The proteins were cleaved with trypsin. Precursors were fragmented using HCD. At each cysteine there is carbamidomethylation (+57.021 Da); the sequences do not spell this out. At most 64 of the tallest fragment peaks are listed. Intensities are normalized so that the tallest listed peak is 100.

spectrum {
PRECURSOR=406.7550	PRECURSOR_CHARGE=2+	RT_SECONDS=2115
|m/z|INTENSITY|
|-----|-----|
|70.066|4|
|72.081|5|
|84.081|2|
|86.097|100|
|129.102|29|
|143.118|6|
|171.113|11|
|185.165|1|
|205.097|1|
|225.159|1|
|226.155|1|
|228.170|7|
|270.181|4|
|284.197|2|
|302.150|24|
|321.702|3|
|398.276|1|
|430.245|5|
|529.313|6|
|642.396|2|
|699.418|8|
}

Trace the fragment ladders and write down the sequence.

The precursor at m/z 406.7550, charge 2+, has a neutral mass of 811.495 Da.

y fragments, read from the C-terminus, starting with one water and one proton (19.018):
y1 205.097: +186.079 = W
y2 302.150: +97.053 = P
y3 430.245: +128.095 = K
y4 529.313: +99.068 = V
y5 642.396: +113.083 = L/I
y6 699.418: +57.022 = G
Last y -> MH+ (whole peptide): 113.08 = L/I

b series, reading in from the N-terminus, initial value a proton (1.007):
b2 171.113: +170.106 = a gap that may be A + V, or G + L/I (this step gives no order)
b3 284.197: +113.084 = L/I

Result: LGIVKPW, 811.496 Da (calculated). The steps do not tell L from I, so the letters chosen there are not shown by the ladders.

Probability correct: 0.99
Explained peaks: 70.066 [imm(P)], 72.081 [imm(V)], 84.081 [imm(K-NH3)], 86.097 [imm(L/I)], 143.118 [a_2], 171.113 [b_2], 205.097 [y_1], 226.155 [KP internal], 228.170 [VK internal], 270.181 [GIV internal], 284.197 [b_3], 302.150 [y_2], 321.702 [y_5 2+], 398.276 [GIVK internal], 430.245 [y_3], 529.313 [y_4], 642.396 [y_5], 699.418 [y_6]